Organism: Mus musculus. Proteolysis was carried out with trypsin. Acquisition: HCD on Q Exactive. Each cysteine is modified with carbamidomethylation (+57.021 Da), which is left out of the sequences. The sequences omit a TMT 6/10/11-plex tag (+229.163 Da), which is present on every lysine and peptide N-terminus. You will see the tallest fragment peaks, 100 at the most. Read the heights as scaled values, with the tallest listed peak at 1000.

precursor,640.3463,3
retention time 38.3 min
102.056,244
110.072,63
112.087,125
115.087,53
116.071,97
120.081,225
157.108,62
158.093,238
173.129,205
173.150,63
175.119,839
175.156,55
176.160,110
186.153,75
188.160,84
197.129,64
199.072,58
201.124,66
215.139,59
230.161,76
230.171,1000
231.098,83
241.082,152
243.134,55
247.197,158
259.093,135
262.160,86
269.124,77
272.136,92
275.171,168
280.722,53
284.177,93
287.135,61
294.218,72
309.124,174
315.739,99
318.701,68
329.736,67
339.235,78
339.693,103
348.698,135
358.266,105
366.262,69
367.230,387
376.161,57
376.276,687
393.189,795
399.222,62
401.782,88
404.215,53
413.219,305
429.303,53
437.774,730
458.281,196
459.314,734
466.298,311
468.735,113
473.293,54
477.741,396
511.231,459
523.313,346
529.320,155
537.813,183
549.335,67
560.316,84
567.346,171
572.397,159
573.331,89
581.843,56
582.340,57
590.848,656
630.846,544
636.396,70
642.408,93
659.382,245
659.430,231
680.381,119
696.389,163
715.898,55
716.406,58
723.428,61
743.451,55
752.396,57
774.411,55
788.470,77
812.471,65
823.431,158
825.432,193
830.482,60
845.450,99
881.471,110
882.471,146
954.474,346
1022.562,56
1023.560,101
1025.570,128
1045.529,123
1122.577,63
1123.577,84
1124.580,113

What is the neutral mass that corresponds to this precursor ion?
1918.017 Da, where the mass equals 3 times (m/z − 1.00728).

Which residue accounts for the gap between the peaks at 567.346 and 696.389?
The gap equals 129.043 and corresponds to glutamate (E), which has a residue mass of 129.043.

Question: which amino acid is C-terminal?
K, that is, lysine.

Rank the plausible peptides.
HVTEEEIESLM[+15.9949]K
Conf.: almost certain
Close rivals: none close

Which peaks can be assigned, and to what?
{"cleaved tag": 230.171, "y2-CH4SO": 459.314, "y1": 376.276, "b6 2+": 477.741, "b1": 367.230, "b6": 954.474, "y2": 523.313, "b2": 466.298, "b5 2+": 413.219, "immonium E": 102.056, "y4-CH4SO": 659.430, "b5": 825.432, "b3": 567.346, "b3-H2O 2+": 275.171, "b4": 696.389, "y3-CH4SO": 572.397, "b4 2+": 348.698, "b6-H2O 2+": 468.735, "y1-H2O": 358.266, "b4-H2O 2+": 339.693, "b3 2+": 284.177, "y2 2+": 262.160, "a1": 339.235, "y5-CH4SO": 788.470, "y2-CH4SO 2+": 230.161, "y3": 636.396, "y3 2+": 318.701, "b3-H2O": 549.335, "immonium H": 110.072, "y4": 723.428, "b5-H2O 2+": 404.215}

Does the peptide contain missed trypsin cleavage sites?
Missed sites: 0.

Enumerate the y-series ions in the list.
y1, y2, y3 and y4.